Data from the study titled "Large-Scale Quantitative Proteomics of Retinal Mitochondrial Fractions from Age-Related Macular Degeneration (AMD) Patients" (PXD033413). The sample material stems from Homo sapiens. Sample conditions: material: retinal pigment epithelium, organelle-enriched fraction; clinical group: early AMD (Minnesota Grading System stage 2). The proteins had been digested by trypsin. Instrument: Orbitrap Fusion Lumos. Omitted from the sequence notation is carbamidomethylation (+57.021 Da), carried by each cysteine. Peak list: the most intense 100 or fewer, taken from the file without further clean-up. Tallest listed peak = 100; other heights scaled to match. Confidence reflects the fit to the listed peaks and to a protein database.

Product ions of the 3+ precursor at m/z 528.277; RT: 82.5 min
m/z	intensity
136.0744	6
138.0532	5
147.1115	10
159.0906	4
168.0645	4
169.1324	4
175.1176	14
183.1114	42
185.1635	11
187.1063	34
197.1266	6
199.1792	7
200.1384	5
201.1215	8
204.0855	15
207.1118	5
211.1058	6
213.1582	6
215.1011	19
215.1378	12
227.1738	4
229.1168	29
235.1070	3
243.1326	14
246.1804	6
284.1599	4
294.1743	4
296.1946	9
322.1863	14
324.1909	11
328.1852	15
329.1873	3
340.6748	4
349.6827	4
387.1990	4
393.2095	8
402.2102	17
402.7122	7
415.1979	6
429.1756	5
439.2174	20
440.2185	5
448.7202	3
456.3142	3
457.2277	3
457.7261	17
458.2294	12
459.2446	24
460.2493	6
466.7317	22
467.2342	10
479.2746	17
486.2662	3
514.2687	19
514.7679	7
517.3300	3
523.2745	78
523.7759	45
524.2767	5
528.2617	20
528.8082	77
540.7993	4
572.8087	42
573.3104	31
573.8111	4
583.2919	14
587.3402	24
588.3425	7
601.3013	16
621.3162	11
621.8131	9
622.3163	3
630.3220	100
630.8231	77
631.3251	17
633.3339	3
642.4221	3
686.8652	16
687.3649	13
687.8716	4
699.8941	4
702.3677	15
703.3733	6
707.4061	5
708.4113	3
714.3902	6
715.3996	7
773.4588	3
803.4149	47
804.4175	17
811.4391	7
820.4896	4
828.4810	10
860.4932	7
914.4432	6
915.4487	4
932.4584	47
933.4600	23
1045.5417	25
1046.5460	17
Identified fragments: 175.1176 is y1, 183.1114 is a2, 185.1635 is int. VI-CO, 187.1063 is int. DV-CO, 201.1215 is int. ID-CO, 211.1058 is b2, 213.1582 is int. VI, 215.1011 is int. DV, 215.1378 is int. LE-CO, 229.1168 is int. ID, 243.1326 is int. LE, 294.1743 is y4^2, 296.1946 is a3, 322.1863 is y2, 324.1909 is b3, 328.1852 is int. VID, 329.1873 is int. VID 13C, 393.2095 is y6-H2O^2, 402.2102 is y6^2, 402.7122 is y6^2 13C, 439.2174 is b4, 440.2185 is b4 13C, 457.2277 is int. DVLE, 457.7261 is y7-H2O^2, 458.2294 is y7-H2O^2 13C, 459.2446 is y3, 460.2493 is y3 13C, 466.7317 is y7^2, 467.2342 is y7^2 13C, 514.2687 is y8-H2O^2, 514.7679 is y8-H2O^2 13C, 523.2745 is y8^2, 523.7759 is y8^2 13C, 524.2767 is y8^2 13C2, 572.8087 is y9^2, 573.3104 is y9^2 13C, 573.8111 is y9^2 13C2, 587.3402 is y4, 588.3425 is y4 13C, 621.3162 is y10-H2O^2, 621.8131 is y10-H2O^2 13C, 622.3163 is y10-H2O^2 13C2, 630.3220 is y10^2, 630.8231 is y10^2 13C, 631.3251 is y10^2 13C2, 686.8652 is y11^2, 687.3649 is y11^2 13C, 687.8716 is y11^2 13C2, 702.3677 is y5, 703.3733 is y5 13C, 803.4149 is y6, 804.4175 is y6 13C, 914.4432 is y7-H2O, 915.4487 is y7-H2O 13C, 932.4584 is y7, 933.4600 is y7 13C, 1045.5417 is y8, 1046.5460 is y8 13C
Putative IDs:
* [Gln->pyro-Glu]-QVIDVLETDKHFR: 0.99
Mods: cyclisation to pyroglutamate on the N-terminus
Formula: C71H111N19O22
Calculated mass: 1581.8151 Da
Share of listed intensity explained: 77%
Cleavages seen: 11 of 12
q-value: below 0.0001
Source protein: Nucleobindin-2 (NUCB2, P80303)
Species: Homo sapiens
Residues the ladder does not order: Q1-V2